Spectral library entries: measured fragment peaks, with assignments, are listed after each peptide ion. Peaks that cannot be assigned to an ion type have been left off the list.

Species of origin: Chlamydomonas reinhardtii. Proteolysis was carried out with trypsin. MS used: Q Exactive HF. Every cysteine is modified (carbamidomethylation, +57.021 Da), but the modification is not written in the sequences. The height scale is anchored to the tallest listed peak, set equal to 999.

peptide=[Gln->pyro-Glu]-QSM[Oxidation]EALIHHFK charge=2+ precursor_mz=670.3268
102.055 33 E immonium
120.081 64 F immonium
129.102 197 y1-H2O
130.086 70 y1-NH3
147.113 166 y1
294.181 208 y2
328.096 364 b3-H2O
346.104 183 b3
431.240 614 y3
475.148 784 b4
546.186 696 b5
568.298 999 y4
638.331 657 prec-CH4SO++
681.381 556 y5
794.467 700 y6
865.501 722 y7
Probability correct: 0.99